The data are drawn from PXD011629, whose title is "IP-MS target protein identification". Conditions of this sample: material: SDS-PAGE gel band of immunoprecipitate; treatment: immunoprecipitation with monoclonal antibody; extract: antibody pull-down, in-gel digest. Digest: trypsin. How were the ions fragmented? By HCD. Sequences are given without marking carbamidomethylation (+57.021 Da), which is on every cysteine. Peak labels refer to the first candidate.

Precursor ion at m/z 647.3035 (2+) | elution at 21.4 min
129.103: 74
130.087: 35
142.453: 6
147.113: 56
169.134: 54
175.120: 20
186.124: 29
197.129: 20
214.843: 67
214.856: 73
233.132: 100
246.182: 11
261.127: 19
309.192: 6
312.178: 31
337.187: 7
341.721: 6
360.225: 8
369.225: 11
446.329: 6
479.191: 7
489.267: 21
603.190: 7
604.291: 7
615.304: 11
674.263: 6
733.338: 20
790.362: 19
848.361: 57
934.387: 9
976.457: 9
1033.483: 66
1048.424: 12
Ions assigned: [(147.113, "y1+"), (246.182, "y2+"), (360.225, "y3+"), (489.267, "y4+"), (604.291, "y5+"), (733.338, "y6+"), (848.361, "y7+"), (976.457, "y8+"), (1033.483, "y9+"), (261.127, "b2+"), (934.387, "b8+"), (1048.424, "b9+"), (129.103, "y1-H2O+"), (130.087, "y1-NH3+"), (197.129, "b2-CH4SO+"), (233.132, "a2+"), (615.304, "precursor-CH4SO++"), (186.124, "internal GK")]
Proposed peptide: M[Oxidation]LGKDEDENVK, 99%
Molecular formula: C52H88N14O22S; Precursor error: +0.5 ppm; Explained intensity: 63%; Backbone bonds with an ion: 9 of 10; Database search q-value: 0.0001; Protein: Nucleolar protein 14 (NOP14, P78316); Precursor neutral mass: 1292.592 Da; Order not fixed by the main ion series: M1-L2